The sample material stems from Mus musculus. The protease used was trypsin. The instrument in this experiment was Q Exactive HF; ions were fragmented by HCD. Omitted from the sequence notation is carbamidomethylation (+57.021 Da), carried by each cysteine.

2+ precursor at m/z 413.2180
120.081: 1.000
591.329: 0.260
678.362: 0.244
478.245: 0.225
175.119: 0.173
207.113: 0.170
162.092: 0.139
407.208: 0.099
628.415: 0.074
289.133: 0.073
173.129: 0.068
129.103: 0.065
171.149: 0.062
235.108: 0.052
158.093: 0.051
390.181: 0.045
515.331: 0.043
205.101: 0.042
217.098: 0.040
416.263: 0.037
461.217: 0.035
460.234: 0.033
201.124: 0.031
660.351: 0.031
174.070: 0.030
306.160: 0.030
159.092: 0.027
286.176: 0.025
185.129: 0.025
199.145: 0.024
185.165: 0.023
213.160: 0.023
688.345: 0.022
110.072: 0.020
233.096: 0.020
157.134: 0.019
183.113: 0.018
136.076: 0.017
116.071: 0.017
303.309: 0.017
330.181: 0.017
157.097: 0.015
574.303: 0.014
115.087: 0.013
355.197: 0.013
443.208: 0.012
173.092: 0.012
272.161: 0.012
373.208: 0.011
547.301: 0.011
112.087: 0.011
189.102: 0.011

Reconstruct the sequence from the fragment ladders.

The precursor ion at m/z 413.2180 carries charge 2+, so its neutral mass is 824.421 Da.

The y series goes from the C-terminus, and its starting value is water plus a proton (19.018):
y1 175.119: +156.101 = R
y2 306.160: +131.041 = M
y3 407.208: +101.048 = T
y4 478.245: +71.037 = A
y5 591.329: +113.084 = L/I
y6 678.362: +87.033 = S
Going from the last y ion to the whole peptide (MH+): 147.07 = F

Matched peptide: FSLATMR. Calculated mass: 824.421 Da. The ladders do not distinguish L from I.

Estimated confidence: 99%
Explained peaks: 175.12: y1 +R; 306.16: y2 +M; 407.21: y3 +T; 478.25: y4 +A; 591.33: y5 +L; 678.36: y6 +S; 235.11: b2 +FS; 158.09: y1-NH3; 289.13: y2-NH3; 390.18: y3-NH3; 460.23: y4-H2O; 461.22: y4-NH3; 574.30: y5-NH3; 660.35: y6-H2O; 217.10: b2-H2O; 330.18: b3-H2O; 207.11: a2; 157.13: int. LA-CO; 173.09: int. AT; 173.13: int. SL-CO; 183.11: int. SL-H2O; 185.13: int. LA; 201.12: int. SL; 205.10: int. TM-CO; 233.10: int. TM; 272.16: int. SLA; 286.18: int. LAT; 373.21: int. SLAT; 112.09: imm R-NH3; 120.08: imm F